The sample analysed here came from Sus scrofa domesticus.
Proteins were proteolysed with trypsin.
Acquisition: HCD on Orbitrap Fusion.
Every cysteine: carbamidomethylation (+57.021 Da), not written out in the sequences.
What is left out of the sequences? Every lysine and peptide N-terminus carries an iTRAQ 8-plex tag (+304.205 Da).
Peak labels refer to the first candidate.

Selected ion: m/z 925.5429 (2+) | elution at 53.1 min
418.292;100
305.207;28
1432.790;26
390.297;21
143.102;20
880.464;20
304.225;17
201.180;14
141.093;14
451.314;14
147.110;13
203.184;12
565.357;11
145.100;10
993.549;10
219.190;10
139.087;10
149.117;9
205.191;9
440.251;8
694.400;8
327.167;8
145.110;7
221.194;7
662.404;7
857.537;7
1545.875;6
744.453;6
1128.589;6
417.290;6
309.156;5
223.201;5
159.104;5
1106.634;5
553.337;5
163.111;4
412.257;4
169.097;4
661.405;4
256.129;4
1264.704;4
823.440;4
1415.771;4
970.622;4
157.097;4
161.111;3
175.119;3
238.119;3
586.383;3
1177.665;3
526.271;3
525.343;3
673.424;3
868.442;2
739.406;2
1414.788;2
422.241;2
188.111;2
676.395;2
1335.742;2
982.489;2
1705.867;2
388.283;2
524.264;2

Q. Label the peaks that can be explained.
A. 451.314 is y(1) +K, 565.357 is y(2) +N, 694.400 is y(3) +E, 823.440 is y(4) +E, 880.464 is y(5) +G, 993.549 is y(6) +L, 1106.634 is y(7) +L, 1177.665 is y(8) +A, 1264.704 is y(9) +S, 1335.742 is y(10) +A, 1432.790 is y(11) +P, 418.292 is b(1) +L, 586.383 is b(3) +PA, 673.424 is b(4) +S, 744.453 is b(5) +A, 857.537 is b(6) +L, 970.622 is b(7) +L, 676.395 is y(3)-18, 1414.788 is y(11)-18, 1415.771 is y(11)-17, 390.297 is a(1), 169.097 is int PA, 238.119 is int PAS-18, 256.129 is int PAS, 327.167 is int PASA, 440.251 is int PASAL

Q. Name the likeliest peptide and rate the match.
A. {"LPASALLGEENK": 0.99}